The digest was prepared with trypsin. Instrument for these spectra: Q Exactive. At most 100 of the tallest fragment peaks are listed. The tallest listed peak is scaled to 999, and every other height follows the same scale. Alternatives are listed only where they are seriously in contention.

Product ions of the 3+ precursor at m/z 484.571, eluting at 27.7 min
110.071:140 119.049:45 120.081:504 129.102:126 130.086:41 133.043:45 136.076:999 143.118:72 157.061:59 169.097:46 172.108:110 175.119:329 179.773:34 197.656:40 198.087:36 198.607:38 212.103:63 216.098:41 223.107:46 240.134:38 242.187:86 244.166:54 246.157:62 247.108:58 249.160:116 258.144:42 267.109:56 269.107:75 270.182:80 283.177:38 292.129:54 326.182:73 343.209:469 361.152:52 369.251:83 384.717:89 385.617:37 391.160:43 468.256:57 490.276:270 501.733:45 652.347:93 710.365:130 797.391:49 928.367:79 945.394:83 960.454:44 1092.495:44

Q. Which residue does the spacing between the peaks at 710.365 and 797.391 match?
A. That is a gap of 87.026, so it matches serine (S) (residue mass 87.032).

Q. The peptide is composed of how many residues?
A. A total of 12 residues.

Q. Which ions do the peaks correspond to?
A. 175.12 y1 +R, 246.16 y2 +A, 343.21 y3 +P, 172.11 y3 2+, 490.28 y4 +F, 710.37 y6 +GY, 797.39 y7 +S, 960.45 y8 +Y, 326.18 y3-NH3, 945.39 b8-NH3, 249.16 a2, 169.10 internal PA, 198.09 internal QS-H2O, 216.10 internal QS, 292.13 internal YQ, 120.08 imm. F, 136.08 imm. Y

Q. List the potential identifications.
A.
1) LYQSYSGYFPAR [0.99]

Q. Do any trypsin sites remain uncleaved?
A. Zero.

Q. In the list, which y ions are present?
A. y1, y2, y3, y4, y6, y7 and y8.

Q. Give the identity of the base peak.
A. The peak at m/z 136.076 is imm. Y: the immonium ion of tyrosine.